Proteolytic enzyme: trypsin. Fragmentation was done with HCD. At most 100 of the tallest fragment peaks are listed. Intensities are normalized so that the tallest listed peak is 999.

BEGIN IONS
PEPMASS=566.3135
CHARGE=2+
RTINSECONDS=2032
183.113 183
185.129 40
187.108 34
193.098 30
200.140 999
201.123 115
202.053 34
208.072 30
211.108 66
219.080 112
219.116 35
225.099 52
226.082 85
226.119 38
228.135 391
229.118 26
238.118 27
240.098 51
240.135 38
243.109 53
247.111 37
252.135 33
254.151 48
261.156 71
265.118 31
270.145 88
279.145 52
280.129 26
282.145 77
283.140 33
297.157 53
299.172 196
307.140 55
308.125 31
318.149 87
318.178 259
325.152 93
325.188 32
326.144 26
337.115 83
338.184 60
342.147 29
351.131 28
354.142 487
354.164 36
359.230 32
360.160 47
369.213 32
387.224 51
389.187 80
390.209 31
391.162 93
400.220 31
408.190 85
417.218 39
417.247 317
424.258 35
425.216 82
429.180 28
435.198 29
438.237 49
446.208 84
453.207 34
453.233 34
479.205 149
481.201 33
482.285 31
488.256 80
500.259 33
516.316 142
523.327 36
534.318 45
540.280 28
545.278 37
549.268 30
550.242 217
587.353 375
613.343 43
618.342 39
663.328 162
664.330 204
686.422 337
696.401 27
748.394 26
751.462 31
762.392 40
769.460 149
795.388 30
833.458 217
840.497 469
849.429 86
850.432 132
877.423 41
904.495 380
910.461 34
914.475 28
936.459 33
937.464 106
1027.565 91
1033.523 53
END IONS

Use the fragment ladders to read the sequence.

Precursor m/z 566.3135 at 2+ works out to 1130.612 Da neutral mass.

y series, read from the C-terminus, beginning at water plus a proton (19.018):
y2 261.156: +242.138 = a gap (could be E + L/I, or K + N, in either order)
y3 318.178: +57.022 = G
y4 417.247: +99.069 = V
y5 516.316: +99.069 = V
y6 587.353: +71.037 = A
y7 686.422: +99.069 = V
y8 833.458: +147.036 = M(+15.99)
y9 904.495: +71.037 = A
Last y -> MH+ (whole peptide): 227.12 = a gap (could be A + R, or L/I + N, or Q + V, in either order)

Here is the b series, read from the N-terminus and starting from a proton (1.007):
b2 228.135: +227.128 = a gap (could be A + R, or L/I + N, or Q + V, in either order)
b3 299.172: +71.037 = A
b4 446.208: +147.036 = M(+15.99)
b5 545.278: +99.070 = V

Partial sequence: [227.128 Da]AM(ox)VAVVG[242.138 Da].

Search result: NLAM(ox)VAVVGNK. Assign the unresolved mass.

- NL: calculated 227.127, observed 227.128
- NK: calculated 242.138, observed 242.138
Whole peptide: calculated 1130.612 Da, measured 1130.612.

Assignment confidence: high, 99%
Interpreted peaks: int(LA) 185.129, a2 200.140, b2-NH3 211.108, int(AM(ox)) 219.080, int(M(ox)V-CO) 219.116, b2 228.135, int(M(ox)V) 247.111, y2 261.156, b3-NH3 282.145, b3 299.172, int(AM(ox)V) 318.149, y3 318.178, int(AM(ox)VA) 389.187, y4-NH3 400.220, int(M(ox)VAV) 417.218, y4 417.247, b4-NH3 429.180, b4 446.208, y5 516.316, parent-CH4SO²⁺ 534.318, b5 545.278, y6 587.353, y7 686.422, y8-CH4SO 769.460, y8 833.458, y9-CH4SO 840.497, y9 904.495